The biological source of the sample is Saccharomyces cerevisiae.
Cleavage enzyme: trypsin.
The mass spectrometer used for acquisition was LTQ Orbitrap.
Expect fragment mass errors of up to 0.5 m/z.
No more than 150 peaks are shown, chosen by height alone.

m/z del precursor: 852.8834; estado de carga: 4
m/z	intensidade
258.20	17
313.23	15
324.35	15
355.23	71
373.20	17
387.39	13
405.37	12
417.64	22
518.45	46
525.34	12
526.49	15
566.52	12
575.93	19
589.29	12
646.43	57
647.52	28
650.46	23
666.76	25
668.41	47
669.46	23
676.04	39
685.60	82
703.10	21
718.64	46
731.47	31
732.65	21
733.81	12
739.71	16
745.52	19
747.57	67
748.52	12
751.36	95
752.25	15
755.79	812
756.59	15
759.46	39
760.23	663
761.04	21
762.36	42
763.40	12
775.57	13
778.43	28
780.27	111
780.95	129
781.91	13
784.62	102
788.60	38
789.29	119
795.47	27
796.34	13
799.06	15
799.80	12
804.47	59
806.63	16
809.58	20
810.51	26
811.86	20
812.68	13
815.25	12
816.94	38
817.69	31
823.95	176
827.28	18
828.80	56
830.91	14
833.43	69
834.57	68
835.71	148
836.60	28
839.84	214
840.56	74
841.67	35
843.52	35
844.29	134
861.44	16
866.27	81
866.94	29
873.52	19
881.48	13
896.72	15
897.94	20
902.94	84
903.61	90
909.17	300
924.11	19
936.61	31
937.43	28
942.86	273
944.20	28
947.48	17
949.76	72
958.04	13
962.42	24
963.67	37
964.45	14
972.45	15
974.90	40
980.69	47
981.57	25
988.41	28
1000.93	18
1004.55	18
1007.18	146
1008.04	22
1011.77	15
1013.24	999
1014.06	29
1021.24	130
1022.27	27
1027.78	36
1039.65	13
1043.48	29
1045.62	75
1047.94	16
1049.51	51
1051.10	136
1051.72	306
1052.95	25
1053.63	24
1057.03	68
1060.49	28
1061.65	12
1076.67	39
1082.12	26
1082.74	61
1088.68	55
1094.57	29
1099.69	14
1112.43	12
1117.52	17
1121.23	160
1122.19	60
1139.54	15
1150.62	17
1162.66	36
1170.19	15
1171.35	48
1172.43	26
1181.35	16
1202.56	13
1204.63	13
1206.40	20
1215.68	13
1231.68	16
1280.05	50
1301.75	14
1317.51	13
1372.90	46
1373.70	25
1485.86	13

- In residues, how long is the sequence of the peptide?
  Its length is 30 residues.

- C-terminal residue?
  It is lysine (K).

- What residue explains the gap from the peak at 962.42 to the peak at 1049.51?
  The peaks are 87.09 apart, matching serine (S) with residue mass 87.03.

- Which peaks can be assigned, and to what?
  - y27^3, 1013.24
- y24^3, 909.17
- y25^3, 942.86
- b20-H2O^2, 1121.23
- y27-H2O^3 or y27-NH3^3, 1007.18
- y28^3, 1051.10
- b18-H2O^2, 1021.24
- y20^3, 751.36
- y24-H2O^3, 902.94
- y18^3, 685.60
- y23^3, 866.27
- y7, 833.43
- y9, 1049.51
- y6, 762.36
- y8, 962.42
- y6 13C, 763.40

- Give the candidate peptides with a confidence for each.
  QEDPNTQQESVVRPFGMDAETSEADENKEK (0.99)

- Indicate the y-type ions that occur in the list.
  y6, y7, y8, y9, y18, y20, y23, y24, y25, y27 and y28.

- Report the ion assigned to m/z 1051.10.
  m/z 1051.10: y28^3, the last 28 residues (DPNTQQESVVRPFGMDAETSEADENKEK), charge 3+.

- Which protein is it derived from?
  Chromatin assembly factor 1 subunit B (CAC2, Q04199), residues 100 to 129.

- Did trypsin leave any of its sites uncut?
  The missed-cleavage count is 1, with no cut after K28.